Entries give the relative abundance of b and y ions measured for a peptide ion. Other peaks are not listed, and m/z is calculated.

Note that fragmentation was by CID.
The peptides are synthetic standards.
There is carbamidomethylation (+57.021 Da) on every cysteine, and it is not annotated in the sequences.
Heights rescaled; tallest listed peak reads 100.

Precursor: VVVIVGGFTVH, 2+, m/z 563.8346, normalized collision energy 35
199.144 / 13 b2; 255.145 / 3 y2; 298.213 / 18 b3; 309.156 / 1 y6^2; 356.193 / 9 y3; 411.297 / 32 b4; 415.232 / 2 y8^2; 464.766 / 29 y9^2; 503.261 / 9 y4; 510.365 / 61 b5
514.300 / 6 y10^2; 617.304 / 100 y6; 624.408 / 8 b7; 716.373 / 50 y7; 771.476 / 10 b8; 829.457 / 30 y8; 872.524 / 3 b9; 928.525 / 41 y9

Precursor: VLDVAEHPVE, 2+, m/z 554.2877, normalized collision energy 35
213.160 / 22 b2; 247.129 / 3 y2; 328.187 / 27 b3; 341.164 / 2 y6^2; 344.182 / 14 y3; 382.701 / 3 b7^2; 390.698 / 2 y7^2; 427.255 / 24 b4; 431.227 / 10 b8^2; 448.211 / 4 y8^2
480.761 / 14 b9^2; 481.241 / 33 y4; 498.292 / 16 b5; 504.753 / 33 y9^2; 610.283 / 23 y5; 627.335 / 8 b6; 681.320 / 63 y6; 764.394 / 19 b7; 780.389 / 20 y7; 861.446 / 14 b8
895.416 / 100 y8; 960.515 / 17 b9; 1008.500 / 5 y9

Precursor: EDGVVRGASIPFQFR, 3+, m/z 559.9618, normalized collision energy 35
245.077 / 2 b2; 322.187 / 1 y2; 347.687 / 100 y5^2; 392.701 / 1 b8^2; 401.167 / 1 b4; 404.229 / 3 y6^2; 436.217 / 1 b9^2; 450.246 / 6 y3; 483.264 / 1 y8^2; 492.759 / 11 b10^2
511.775 / 1 y9^2; 541.285 / 6 b11^2; 589.825 / 3 y10^2; 597.314 / 8 y4; 639.359 / 7 y11^2; 694.367 / 94 y5; 717.404 / 10 y13^2; 871.427 / 2 b9; 894.483 / 2 y7; 984.511 / 9 b10

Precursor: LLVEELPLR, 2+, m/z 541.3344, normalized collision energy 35
175.119 / 1 y1; 227.175 / 38 b2; 288.203 / 1 y2; 326.244 / 15 b3; 385.256 / 46 y3; 428.250 / 48 y7^2; 455.286 / 12 b4; 484.792 / 6 y8^2; 498.340 / 29 y4; 584.329 / 14 b5
627.382 / 39 y5; 697.413 / 25 b6; 756.425 / 65 y6; 855.493 / 100 y7; 907.550 / 2 b8; 968.578 / 2 y8

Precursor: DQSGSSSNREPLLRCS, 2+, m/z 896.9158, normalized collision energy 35
422.182 / 1 y3; 535.266 / 2 y4; 616.314 / 1 y10^2; 659.830 / 2 y11^2; 703.346 / 1 y12^2; 731.857 / 1 y13^2; 745.403 / 18 y6; 763.285 / 1 b8; 764.379 / 7 b14^2; 775.373 / 3 y14^2
839.402 / 100 y15^2; 844.394 / 7 b15^2; 874.445 / 5 y7; 919.386 / 2 b9; 1048.429 / 9 b10; 1258.566 / 2 b12; 1371.650 / 2 b13

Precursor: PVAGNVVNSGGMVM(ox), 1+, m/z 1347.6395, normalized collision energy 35
396.162 / 1 y3; 439.230 / 2 b5; 453.184 / 3 y4; 510.205 / 4 y5; 538.298 / 8 b6; 597.237 / 5 y6; 637.367 / 19 b7; 711.280 / 14 y7; 751.410 / 19 b8; 810.348 / 11 y8
838.442 / 9 b9; 895.463 / 3 b10; 909.417 / 5 y9; 952.485 / 11 b11; 1023.460 / 3 y10; 1080.481 / 10 y11; 1083.525 / 39 b12; 1151.518 / 13 y12; 1182.594 / 100 b13; 1250.587 / 1 y13

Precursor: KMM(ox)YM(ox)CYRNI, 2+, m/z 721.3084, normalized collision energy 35
246.145 / 2 y2; 260.143 / 1 b2; 402.246 / 7 y3; 407.178 / 2 b3; 565.309 / 5 y4; 570.241 / 2 b4; 591.741 / 5 y8^2; 598.740 / 10 b8^2; 655.761 / 18 b9^2; 657.261 / 100 y9^2
725.340 / 5 y5; 872.375 / 6 y6; 1035.439 / 14 y7; 1040.371 / 2 b7; 1182.474 / 7 y8; 1313.515 / 10 y9

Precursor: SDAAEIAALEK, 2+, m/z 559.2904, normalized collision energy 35
203.066 / 14 b2; 274.103 / 27 b3; 276.155 / 10 y2; 345.140 / 26 b4; 387.224 / 2 y7^2; 389.239 / 19 y3; 458.261 / 14 y9^2; 460.277 / 68 y4; 474.183 / 36 b5; 515.774 / 2 y10^2
531.314 / 83 y5; 587.267 / 35 b6; 644.398 / 80 y6; 658.304 / 44 b7; 729.341 / 17 b8; 773.440 / 100 y7; 842.425 / 15 b9; 844.477 / 42 y8; 915.515 / 45 y9; 971.468 / 14 b10